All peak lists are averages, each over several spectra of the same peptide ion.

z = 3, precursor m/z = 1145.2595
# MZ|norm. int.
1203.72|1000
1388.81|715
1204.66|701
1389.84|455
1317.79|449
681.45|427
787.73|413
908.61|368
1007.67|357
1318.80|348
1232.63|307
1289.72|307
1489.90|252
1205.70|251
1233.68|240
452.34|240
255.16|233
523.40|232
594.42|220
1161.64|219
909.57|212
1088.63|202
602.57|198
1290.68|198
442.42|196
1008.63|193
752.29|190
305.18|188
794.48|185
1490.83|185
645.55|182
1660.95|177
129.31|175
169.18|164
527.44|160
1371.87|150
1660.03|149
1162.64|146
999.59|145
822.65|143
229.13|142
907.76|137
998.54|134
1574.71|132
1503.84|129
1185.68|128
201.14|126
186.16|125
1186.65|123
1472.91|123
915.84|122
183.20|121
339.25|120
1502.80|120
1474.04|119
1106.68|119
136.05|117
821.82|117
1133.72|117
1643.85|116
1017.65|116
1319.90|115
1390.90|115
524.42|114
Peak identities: 305.18: y3, 452.34: y4, 523.40: y5, 594.42: y6, 681.45: y7, 794.48: y8, 908.61: y9, 1007.67: y10, 1106.68: y11, 1203.72: y12, 602.57: y12 2+, 1318.80: y13, 1389.84: y14, 229.13: b2, 998.54: b8, 1161.64: b9, 1232.63: b10, 1289.72: b11, 645.55: b11 2+, 1388.81: b12, 1502.80: b13, 752.29: b13 2+, 787.73: b14 2+, 1088.63: y11-H2O, 1185.68: y12-H2O, 1472.91: y15-H2O, 1643.85: b15-NH3, 201.14: a2, 442.42: b7 2+ or a4, 1371.87: y14-H2O or b12-NH3, 1660.95: y17 or b15, 136.05: immonium Y, 909.57: y9 isotope, 1008.63: y10 isotope, 1162.64: b9 isotope, 1204.66: y12 isotope, 1233.68: b10 isotope, 1290.68: b11 isotope, 1319.90: y13 isotope, 1390.90: y14 isotope, 1474.04: y15-H2O isotope, 1503.84: b13 isotope
Peptide: VELQYLHDYAGVNASIGLTAN(deam)PVVNLSAAFGTK - 0.40 / VELQ(deam)YLHDYAGVNASIGLTANPVVNLSAAFGTK - 0.35 / VELQYLHDYAGVN(deam)ASIGLTANPVVNLSAAFGTK - 0.25
The peaks do not settle the modification site.

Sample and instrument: Sampled organism(s): Zea mays. Which fragmentation method? HCD. Fragment tolerance: 0.5 m/z.